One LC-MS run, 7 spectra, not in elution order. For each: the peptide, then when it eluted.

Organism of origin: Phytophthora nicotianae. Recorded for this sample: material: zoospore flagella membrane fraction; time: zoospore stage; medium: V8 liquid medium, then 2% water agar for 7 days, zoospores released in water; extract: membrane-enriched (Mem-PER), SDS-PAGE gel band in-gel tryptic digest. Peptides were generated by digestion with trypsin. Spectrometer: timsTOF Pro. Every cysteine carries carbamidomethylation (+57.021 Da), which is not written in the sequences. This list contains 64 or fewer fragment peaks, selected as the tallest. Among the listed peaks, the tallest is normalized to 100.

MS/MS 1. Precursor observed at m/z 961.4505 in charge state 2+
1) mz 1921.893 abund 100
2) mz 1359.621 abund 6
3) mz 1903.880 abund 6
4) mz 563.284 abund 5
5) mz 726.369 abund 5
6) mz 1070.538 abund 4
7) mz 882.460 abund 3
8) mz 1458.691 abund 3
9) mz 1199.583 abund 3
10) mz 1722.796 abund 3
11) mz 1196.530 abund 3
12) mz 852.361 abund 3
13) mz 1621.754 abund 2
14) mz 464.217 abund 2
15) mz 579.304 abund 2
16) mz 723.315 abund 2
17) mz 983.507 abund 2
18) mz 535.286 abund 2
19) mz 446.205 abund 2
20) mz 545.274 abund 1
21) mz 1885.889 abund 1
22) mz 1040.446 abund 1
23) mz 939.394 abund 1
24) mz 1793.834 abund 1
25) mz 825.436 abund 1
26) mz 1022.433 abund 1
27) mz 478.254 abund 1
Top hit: AGATYVCESTGVFTTTEK (99%)
Ion assignments:
446.21: b5-H2O+
464.22: b5+
478.25: y4+
535.29: a6+
545.27: b6-H2O+
563.28: b6+
579.30: y5+
723.32: b7+
726.37: y6+
825.44: y7+
852.36: b8+
882.46: y8+
939.39: b9+
983.51: y9+
1022.43: b10-H2O+
1040.45: b10+
1070.54: y10+
1196.53: b12+
1199.58: y11+
1359.62: y12+
1458.69: y13+
1621.75: y14+
1722.80: y15+
1793.83: y16+
1921.89: p+
RT (min): 25.0

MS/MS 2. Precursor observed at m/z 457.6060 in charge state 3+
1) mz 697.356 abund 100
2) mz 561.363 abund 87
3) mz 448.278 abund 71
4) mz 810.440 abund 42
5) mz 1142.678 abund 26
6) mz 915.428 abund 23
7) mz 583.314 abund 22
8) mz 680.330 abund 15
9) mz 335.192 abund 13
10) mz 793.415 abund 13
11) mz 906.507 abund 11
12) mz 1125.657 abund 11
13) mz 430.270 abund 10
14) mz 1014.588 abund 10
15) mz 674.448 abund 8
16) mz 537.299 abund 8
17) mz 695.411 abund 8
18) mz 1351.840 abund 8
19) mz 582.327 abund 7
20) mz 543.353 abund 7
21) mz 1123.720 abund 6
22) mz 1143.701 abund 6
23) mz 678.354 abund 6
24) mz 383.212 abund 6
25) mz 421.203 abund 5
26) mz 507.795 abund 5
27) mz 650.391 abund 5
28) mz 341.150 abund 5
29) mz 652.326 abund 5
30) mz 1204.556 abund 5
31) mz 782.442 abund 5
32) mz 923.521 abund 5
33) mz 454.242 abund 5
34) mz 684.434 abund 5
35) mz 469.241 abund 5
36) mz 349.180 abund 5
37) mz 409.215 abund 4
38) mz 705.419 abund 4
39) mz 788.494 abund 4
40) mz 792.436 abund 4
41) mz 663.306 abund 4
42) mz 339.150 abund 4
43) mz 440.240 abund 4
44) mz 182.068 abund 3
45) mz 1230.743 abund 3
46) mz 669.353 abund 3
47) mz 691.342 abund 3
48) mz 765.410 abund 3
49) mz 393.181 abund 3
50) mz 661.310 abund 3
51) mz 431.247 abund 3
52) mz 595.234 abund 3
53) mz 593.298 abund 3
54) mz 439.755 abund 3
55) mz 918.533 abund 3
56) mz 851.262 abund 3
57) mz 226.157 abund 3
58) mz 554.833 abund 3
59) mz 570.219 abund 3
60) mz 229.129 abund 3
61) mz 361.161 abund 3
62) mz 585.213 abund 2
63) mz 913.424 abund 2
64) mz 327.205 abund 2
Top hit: DLKPENLLLTSK (99%)
Ion assignments:
226.16: internal-KP
335.19: y3+
341.15: internal-PEN
349.18: b6++
430.27: y4-H2O+
431.25: y4-NH3+
448.28: y4+
469.24: internal-KPEN
507.80: y9++
543.35: y5-H2O+
561.36: y5+
583.31: b5+
674.45: y6+
680.33: b6-NH3+
697.36: b6+
782.44: a7+
788.49: y7+
792.44: b7-H2O+
793.42: b7-NH3+
810.44: b7+
906.51: b8-NH3+
923.52: b8+
1014.59: y9+
1125.66: y10-NH3+
1142.68: y10+
RT (min): 28.2

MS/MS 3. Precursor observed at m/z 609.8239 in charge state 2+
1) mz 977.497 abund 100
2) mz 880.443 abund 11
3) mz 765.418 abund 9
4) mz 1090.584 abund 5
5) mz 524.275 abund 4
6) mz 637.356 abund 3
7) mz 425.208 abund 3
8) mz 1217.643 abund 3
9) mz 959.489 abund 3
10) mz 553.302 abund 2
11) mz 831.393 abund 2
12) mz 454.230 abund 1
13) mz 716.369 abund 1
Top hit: AGLPDGAIVYDK (99%)
Ion assignments:
425.21: y3+
454.23: b5+
524.28: y4+
553.30: internal-PDGAIV
637.36: y5+
765.42: y7+
880.44: y8+
959.49: y9-H2O+
977.50: y9+
1090.58: y10+
RT (min): 24.3

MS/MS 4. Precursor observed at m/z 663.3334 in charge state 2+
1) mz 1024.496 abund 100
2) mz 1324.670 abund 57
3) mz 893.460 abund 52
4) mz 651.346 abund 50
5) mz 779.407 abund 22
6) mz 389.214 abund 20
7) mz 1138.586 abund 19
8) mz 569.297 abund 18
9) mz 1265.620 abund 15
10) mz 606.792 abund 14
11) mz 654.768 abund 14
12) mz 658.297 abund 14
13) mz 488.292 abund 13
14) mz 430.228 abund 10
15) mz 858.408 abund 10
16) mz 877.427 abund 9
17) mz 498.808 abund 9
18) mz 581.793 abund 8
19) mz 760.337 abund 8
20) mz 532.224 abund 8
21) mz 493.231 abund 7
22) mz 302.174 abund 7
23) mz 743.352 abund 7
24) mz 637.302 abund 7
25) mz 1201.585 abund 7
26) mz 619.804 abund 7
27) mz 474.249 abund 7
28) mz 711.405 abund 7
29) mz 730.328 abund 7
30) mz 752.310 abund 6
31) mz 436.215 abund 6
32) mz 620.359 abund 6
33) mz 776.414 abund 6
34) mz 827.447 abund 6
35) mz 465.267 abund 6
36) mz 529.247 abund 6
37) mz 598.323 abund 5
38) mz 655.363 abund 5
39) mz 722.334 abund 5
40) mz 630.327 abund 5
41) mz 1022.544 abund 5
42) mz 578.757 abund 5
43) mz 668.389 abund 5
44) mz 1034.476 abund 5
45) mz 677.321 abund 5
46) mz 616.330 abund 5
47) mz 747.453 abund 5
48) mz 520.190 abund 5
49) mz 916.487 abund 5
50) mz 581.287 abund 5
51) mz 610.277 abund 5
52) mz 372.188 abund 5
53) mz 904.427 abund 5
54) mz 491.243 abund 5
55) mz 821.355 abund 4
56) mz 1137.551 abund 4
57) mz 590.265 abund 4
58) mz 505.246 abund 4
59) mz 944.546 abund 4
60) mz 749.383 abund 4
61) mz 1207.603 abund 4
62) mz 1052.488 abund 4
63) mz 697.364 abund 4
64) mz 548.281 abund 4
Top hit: TSLMNQYVNQK (99%)
Ion assignments:
302.17: b3+
372.19: y3-NH3+
389.21: y3+
488.29: y4+
505.25: internal-NQYV
529.25: b5-H2O+
569.30: y9++
651.35: y5+
658.30: b6-NH3+
779.41: y6+
821.36: b7-NH3+
893.46: y7+
1024.50: y8+
1034.48: b9-NH3+
1137.55: y9+
1207.60: y10-NH3+
RT (min): 17.3

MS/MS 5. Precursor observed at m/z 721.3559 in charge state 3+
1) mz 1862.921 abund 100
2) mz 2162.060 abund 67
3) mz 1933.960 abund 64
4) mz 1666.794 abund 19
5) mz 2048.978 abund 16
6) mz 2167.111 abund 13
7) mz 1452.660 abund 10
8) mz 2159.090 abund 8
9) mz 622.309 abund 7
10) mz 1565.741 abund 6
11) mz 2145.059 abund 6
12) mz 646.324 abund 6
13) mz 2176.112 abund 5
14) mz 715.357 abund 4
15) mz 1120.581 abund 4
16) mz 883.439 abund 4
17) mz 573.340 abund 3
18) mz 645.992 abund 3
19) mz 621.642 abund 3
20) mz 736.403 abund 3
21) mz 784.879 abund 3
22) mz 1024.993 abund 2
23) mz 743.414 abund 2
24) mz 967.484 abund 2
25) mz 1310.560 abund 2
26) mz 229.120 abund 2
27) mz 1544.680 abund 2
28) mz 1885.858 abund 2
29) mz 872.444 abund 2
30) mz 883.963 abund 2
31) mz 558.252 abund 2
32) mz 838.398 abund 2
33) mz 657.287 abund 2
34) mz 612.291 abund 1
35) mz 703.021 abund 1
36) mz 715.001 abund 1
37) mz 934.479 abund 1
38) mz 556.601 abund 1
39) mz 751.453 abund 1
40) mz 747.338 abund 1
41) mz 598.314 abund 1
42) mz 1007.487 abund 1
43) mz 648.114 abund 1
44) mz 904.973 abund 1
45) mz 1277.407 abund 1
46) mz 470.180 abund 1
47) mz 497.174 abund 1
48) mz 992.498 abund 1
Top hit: IDAPVTICGDIHGQFYDLK (99%)
Ion assignments:
229.12: b2+
621.64: y16+++
715.36: p-H2O+++
883.44: y15++
967.48: y17++
1007.49: y8+
1024.99: y18++
1120.58: y9+
1452.66: y12+
1565.74: y13+
1666.79: y14+
1862.92: y16+
1885.86: b17-NH3+
1933.96: y17+
2048.98: y18+
2162.06: p+
RT (min): 31.8

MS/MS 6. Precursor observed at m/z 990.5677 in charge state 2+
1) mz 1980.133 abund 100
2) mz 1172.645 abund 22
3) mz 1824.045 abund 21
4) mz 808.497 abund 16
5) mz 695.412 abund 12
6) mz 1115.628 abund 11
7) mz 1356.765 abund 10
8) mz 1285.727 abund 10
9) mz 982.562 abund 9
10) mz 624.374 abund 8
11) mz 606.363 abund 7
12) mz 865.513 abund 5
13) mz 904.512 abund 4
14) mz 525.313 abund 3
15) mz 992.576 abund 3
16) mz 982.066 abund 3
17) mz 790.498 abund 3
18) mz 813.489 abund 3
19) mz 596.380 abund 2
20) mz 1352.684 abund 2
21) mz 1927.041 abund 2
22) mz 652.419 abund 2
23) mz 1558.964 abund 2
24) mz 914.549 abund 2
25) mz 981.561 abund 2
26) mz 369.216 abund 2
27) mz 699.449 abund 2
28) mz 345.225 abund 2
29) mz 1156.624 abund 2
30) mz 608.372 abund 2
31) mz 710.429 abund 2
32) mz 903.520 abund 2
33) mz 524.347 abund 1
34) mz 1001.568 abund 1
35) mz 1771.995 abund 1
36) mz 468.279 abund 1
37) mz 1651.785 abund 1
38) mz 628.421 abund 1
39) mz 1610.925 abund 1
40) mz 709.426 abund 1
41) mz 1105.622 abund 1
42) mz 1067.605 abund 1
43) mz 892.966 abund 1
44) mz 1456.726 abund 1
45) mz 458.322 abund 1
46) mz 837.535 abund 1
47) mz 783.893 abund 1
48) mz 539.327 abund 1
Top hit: GVPVATVAIGNSTNAGLLAVR (99%)
Ion assignments:
345.23: y3+
369.22: internal-PVAT
525.31: b6+
596.38: a7+
606.36: b7-H2O+
624.37: b7+
628.42: y6+
695.41: b8+
699.45: y7+
808.50: b9+
813.49: y8+
865.51: b10+
903.52: y19-H2O++
914.55: y9+
981.56: p-H2O++
982.07: p-NH3++
1001.57: y10+
1115.63: y11+
1172.65: y12+
1285.73: y13+
1356.77: y14+
1824.05: y19+
1980.13: p+
RT (min): 33.6

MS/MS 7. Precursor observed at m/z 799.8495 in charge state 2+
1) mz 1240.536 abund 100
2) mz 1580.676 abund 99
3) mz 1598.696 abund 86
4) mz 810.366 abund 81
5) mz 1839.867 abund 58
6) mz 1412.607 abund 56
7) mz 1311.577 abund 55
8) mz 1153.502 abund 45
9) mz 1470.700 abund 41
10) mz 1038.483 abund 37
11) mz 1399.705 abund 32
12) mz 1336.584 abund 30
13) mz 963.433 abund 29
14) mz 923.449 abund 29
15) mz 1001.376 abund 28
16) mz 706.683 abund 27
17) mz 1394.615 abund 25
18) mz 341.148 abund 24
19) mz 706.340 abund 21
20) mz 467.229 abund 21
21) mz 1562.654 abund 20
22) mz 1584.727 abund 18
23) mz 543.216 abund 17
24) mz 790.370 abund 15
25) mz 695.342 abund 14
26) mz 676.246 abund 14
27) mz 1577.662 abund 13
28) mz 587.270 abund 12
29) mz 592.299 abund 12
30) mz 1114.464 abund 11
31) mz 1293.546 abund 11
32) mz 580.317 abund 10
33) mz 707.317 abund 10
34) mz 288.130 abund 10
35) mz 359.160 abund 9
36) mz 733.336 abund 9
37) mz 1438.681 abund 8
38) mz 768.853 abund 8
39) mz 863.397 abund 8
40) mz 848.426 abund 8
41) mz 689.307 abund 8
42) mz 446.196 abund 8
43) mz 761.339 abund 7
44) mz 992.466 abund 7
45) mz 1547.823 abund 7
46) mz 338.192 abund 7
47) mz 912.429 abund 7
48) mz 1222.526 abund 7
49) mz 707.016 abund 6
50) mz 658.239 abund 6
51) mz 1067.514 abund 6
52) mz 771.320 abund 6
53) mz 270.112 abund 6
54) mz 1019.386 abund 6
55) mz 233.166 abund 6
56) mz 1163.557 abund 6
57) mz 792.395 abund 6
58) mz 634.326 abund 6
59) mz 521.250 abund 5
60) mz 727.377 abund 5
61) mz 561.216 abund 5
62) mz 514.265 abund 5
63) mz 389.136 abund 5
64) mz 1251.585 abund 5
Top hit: DATASDDIDDIEYR (99%)
Ion assignments:
270.11: b3-H2O+
341.15: b4-H2O+
359.16: b4+
446.20: b5+
467.23: y3+
543.22: b6-H2O+
561.22: b6+
580.32: y4+
658.24: b7-H2O+
676.25: b7+
695.34: y5+
733.34: y13-H2O++
771.32: b8-H2O+
810.37: y6+
923.45: y7+
1001.38: b10-H2O+
1019.39: b10+
1038.48: y8+
1114.46: b11-H2O+
1153.50: y9+
1222.53: y10-H2O+
1240.54: y10+
1293.55: y11-H2O+
1311.58: y11+
1394.62: y12-H2O+
1412.61: y12+
1598.70: p+
RT (min): 25.2